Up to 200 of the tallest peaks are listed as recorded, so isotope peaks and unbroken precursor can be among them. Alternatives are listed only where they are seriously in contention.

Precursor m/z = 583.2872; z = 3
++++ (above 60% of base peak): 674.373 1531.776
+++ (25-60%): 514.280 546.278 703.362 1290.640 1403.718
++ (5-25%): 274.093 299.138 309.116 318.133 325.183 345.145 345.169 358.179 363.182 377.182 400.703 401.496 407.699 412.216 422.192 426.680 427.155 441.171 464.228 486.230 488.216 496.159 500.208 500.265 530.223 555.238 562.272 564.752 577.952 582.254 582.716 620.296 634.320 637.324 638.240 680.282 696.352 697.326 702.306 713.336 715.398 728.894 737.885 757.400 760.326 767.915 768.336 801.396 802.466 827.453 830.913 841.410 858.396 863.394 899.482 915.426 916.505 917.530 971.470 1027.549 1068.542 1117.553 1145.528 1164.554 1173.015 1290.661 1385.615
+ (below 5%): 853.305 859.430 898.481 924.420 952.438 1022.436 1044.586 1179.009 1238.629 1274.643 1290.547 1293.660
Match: SEGAIDMQNKPITSEK (0.99)
Formula: C72H122N20O28S | Precursor error: -3.5 ppm | Bonds covered: 11 of 15 | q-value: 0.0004 | From protein: ATP-dependent 6-phosphofructokinase, platelet type (Pfkp, Q9WUA3) | Residues: 271-286 | Protein's organism: Mus musculus | Observed mass: 1746.840 Da | Cleavage: one end was not made by the enzyme | Order not fixed by the main ion series: D6-M7, P11-I12, S14-K16
Peak annotations: b4 345.145 | y3 363.182 | y4 464.228 | int(IDMQ) 488.216 | y9-NH3^2 514.280 | b6-H2O 555.238 | y6 674.373 | y13^2 737.885 | y14-H2O^2 757.400 | y7 802.466 | y15^2 830.913 | y8-H2O 898.481 | y8-NH3 899.482 | y8 916.505 | y9-NH3 1027.549 | y9 1044.586 | y11 1290.640 | y12 1403.718 | y14 1531.776

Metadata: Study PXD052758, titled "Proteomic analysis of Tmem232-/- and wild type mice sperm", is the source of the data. Taxonomy: Mus musculus. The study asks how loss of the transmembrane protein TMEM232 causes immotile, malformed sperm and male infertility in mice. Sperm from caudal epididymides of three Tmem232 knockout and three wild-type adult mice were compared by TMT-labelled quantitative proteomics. Enzymatic digestion was performed using trypsin. Data acquired on timsTOF Pro. Processing: isotope clusters collapsed and converted to charge 1; other peaks left as measured.